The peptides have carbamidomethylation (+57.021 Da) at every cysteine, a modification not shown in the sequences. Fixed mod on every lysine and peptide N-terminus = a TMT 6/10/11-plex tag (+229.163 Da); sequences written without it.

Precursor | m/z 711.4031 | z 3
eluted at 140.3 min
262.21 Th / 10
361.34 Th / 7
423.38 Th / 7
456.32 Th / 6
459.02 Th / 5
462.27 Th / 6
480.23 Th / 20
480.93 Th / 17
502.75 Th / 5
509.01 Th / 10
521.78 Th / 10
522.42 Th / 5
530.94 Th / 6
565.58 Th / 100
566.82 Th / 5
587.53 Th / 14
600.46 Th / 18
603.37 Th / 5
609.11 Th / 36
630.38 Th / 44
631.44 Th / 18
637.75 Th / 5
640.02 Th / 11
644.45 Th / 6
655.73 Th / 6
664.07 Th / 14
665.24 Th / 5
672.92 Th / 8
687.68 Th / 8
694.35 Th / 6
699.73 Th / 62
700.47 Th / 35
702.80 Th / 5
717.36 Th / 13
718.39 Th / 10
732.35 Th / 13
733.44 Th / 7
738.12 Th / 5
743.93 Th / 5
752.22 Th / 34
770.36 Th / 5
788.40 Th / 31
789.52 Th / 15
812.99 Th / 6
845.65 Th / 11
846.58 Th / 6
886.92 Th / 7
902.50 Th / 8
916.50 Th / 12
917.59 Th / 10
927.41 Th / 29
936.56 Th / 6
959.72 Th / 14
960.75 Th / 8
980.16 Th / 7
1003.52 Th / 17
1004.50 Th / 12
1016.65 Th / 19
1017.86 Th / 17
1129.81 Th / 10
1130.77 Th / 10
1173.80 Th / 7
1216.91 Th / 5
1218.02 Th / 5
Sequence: LIFEIGNLSQASPATVSR
Est. probability: 99%
Modified residues: only the fixed ones | Formula: C92[13C]4H159N24[15N]O29 | Monoisotopic mass: 2131.1840 Da | Intensity explained: 62% | Cleavages seen: 14 of 17 | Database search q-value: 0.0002 | From protein: Dynein heavy chain 17 (PAPYR_7802, A0ABQ8UEL3) | Location: 2476-2493 | Stretches of unproven order: L1-I2, P13-A14, S17-R18
Peak annotations: [(262.21, "y_2"), (361.34, "y_3"), (456.32, "b_2"), (459.02, "y_9(2+)"), (462.27, "y_4"), (502.75, "y_10(2+)"), (509.01, "b_7(2+)"), (565.58, "b_8(2+)"), (603.37, "b_3"), (609.11, "b_9(2+)"), (630.38, "y_6"), (631.44, "y_6 M+1"), (644.45, "y_13(2+)"), (664.07, "b_10-H2O(2+)"), (672.92, "b_10(2+)"), (699.73, "b_11-H2O(2+)"), (717.36, "y_7"), (732.35, "b_4"), (733.44, "b_4 M+1"), (752.22, "b_12(2+)"), (770.36, "y_8-H2O"), (788.40, "y_8"), (789.52, "y_8 M+1"), (845.65, "b_5"), (846.58, "b_5 M+1"), (902.50, "b_6"), (916.50, "y_9"), (1003.52, "y_10"), (1004.50, "y_10 M+1"), (1016.65, "b_7"), (1129.81, "b_8")]

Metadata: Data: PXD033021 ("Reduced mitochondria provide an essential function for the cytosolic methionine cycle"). Material from Paratrimastix pyriformis was analysed. Conditions of this sample: material: cells; tmt channels: differential centrifugation subcellular fractions (LOPIT). Enzyme used for proteolysis: trypsin. MS instrument: Orbitrap Fusion | fragmentation: CID. Fragment tolerance: 0.5 m/z.